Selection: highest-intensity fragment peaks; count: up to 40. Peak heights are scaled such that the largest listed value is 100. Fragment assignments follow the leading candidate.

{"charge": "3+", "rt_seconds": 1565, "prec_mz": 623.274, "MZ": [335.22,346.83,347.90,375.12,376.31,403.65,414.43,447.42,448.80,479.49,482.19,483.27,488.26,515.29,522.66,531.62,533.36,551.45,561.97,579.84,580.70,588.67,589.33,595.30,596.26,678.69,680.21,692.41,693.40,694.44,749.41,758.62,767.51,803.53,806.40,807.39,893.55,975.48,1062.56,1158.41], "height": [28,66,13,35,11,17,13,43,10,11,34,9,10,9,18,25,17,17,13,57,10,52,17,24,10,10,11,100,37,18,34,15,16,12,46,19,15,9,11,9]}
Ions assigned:
335.22	y2 +C[Carbamidomethyl]R
482.19	y3 +M[Oxidation]
595.30	y4 +L
692.41	y5 +P
346.83	y5++
749.41	y6 +G
806.40	y7 +G
893.55	y8 +S
447.42	y8++
533.36	y10++ +GD
414.43	b4
515.29	b5 +T
803.53	b7 +C[Carbamidomethyl]Q
975.48	b9 +GD
488.26	b9++
1062.56	b10 +S
588.67	b12++ +GG
767.51	b15++ +PLM[Oxidation]
479.49	b9-H2O++
551.45	b11-H2O++
579.84	b12-H2O++
758.62	b15-H2O++
483.27	y3 13C
596.26	y4 13C
693.40	y5 13C
807.39	y7 13C
Call: GKIDTC[Carbamidomethyl]QGDSGGPLM[Oxidation]C[Carbamidomethyl]R
Assignment confidence: 99%
Alternative assignments: n/a
Mods: carbamidomethylation on C6, oxidation on M15 and carbamidomethylation on C16; Chemical formula: C72H122N24O28S3; Monoisotopic mass: 1866.8023 Da; Explained intensity: 77%; Backbone bonds with an ion: 10 of 16; Neutral mass: 1866.800 Da; Order not shown by the fragments: G1-D4, C6-Q7, G8-D9, C16-R17

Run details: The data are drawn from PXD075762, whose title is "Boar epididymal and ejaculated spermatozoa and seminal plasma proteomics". Source organism: Sus scrofa domesticus. Experimental condition: strain: Pietrain; material: epididymal spermatozoa; health: mature fertile; fraction: gel band 17; extract: SDS extraction, SDS-PAGE in-gel tryptic digest. Peptides were produced with trypsin as the protease. Instrument: LTQ Orbitrap Velos, CID. Expect fragment mass errors of up to 0.5 m/z.